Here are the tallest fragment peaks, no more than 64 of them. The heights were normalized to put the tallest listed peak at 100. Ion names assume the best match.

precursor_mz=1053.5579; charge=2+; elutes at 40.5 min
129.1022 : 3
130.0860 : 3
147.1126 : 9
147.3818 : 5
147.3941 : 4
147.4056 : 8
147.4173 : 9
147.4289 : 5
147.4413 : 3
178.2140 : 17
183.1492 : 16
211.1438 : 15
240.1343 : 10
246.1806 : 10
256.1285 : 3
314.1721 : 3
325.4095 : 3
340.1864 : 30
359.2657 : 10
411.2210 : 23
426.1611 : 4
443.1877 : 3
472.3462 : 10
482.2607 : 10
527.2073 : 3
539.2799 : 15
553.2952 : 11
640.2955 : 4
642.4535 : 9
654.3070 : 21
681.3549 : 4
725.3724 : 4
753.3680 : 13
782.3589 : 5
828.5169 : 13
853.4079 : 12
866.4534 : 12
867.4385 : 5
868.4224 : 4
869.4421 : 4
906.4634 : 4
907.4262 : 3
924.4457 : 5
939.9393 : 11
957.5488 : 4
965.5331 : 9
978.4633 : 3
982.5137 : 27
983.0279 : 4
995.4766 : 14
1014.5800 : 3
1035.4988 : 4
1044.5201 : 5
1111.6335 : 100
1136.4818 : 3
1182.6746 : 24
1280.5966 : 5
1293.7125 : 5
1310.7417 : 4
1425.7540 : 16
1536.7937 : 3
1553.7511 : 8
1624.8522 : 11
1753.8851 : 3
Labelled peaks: [(147.1126, "y1"), (246.1806, "y2"), (359.2657, "y3"), (472.3462, "y4"), (642.4535, "y6"), (828.5169, "y8"), (957.5488, "y9"), (1014.5800, "y10"), (1111.6335, "y11"), (1182.6746, "y12"), (1310.7417, "y13"), (1425.7540, "y14"), (1624.8522, "y16"), (1753.8851, "y17"), (982.5137, "y19(2+)"), (240.1343, "b3"), (482.2607, "b5"), (553.2952, "b6"), (681.3549, "b7"), (924.4457, "b9"), (995.4766, "b10"), (129.1022, "y1-H2O"), (130.0860, "y1-NH3"), (1293.7125, "y13-NH3"), (1536.7937, "y15-NH3"), (183.1492, "int(PL-CO)"), (211.1438, "int(PL)"), (314.1721, "int(LEA)"), (340.1864, "int(PLE)"), (411.2210, "int(APLE)"), (443.1877, "int(AQDQ)"), (527.2073, "int(PGEGEG)"), (539.2799, "int(PLEAQ)"), (654.3070, "int(PLEAQD)"), (983.0279, "y19(2+) M+1")]
Best candidate: AAPLEAQDQAPGEGEGLLIVK (secure, 99%)
Mods: none | Chemical formula: C92H152N24O32 | Calculated mass: 2105.1004 Da | Precursor mass error: +0.4 ppm | Share of listed intensity explained: 72% | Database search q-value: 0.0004

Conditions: Conditions of this sample: run type: standard; material: synthetic tryptic peptide pool. Peptides were fragmented with HCD and the spectra were recorded on Orbitrap Fusion ETD. No biological sample was used; the peptides were synthesised.